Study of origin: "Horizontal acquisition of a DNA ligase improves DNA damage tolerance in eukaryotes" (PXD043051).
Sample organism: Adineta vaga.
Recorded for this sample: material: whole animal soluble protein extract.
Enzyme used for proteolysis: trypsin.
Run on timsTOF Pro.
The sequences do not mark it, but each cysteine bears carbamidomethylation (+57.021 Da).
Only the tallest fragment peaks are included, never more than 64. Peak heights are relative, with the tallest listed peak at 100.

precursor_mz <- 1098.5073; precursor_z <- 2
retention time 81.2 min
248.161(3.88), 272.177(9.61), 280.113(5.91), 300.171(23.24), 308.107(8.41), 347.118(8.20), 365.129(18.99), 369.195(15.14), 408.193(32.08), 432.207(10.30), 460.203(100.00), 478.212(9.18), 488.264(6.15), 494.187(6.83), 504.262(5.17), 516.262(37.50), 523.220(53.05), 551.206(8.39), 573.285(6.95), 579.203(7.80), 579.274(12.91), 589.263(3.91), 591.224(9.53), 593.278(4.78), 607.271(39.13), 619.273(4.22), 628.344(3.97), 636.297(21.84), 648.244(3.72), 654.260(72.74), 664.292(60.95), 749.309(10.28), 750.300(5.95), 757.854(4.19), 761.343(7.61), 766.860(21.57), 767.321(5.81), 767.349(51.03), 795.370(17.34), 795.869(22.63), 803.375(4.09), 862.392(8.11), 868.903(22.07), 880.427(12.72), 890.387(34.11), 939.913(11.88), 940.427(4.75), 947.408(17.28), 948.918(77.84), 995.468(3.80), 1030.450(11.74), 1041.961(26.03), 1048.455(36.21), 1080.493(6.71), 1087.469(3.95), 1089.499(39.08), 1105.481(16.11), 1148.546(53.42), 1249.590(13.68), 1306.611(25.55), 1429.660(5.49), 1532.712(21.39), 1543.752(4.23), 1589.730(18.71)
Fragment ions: 248.161 -> y2, 408.193 -> y3, 523.220 -> y4, 654.260 -> y5, 767.349 -> y6, 880.427 -> y7, 1148.546 -> y10, 1249.590 -> y11, 1306.611 -> y12, 1532.712 -> y14, 766.860 -> y14^2, 1589.730 -> y15, 795.370 -> y15^2, 868.903 -> y16^2, 948.918 -> y17^2, 1041.961 -> y18^2, 300.171 -> b2, 460.203 -> b3, 607.271 -> b4, 664.292 -> b5, 761.343 -> b6, 890.387 -> b7, 947.408 -> b8, 1048.455 -> b9, 1105.481 -> b10, 1429.660 -> b13, 757.854 -> y14-H2O^2, 939.913 -> y17-H2O^2, 589.263 -> b4-H2O, 1030.450 -> b9-H2O, 1087.469 -> b10-H2O, 272.177 -> a2, 432.207 -> a3, 579.274 -> a4, 636.297 -> a5, 862.392 -> a7, 1089.499 -> precursor-H2O^2, 280.113 -> CF-CO internal, 308.107 -> CF internal, 347.118 -> WC internal, 365.129 -> CFG internal, 494.187 -> WCF internal, 551.206 -> WCFG internal, 795.869 -> y15^2 iso1
Proposed peptides:
  IWCFGPEGTGPNLLMDCTK (prob. 99%)
Chemical formula: C96H146N24O29S3 | Calculated monoisotopic mass: 2194.9850 Da | Explained intensity: 87% | Bond coverage: 16 of 18 | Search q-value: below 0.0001 | Order not shown by the fragments: P11-N12, T18-K19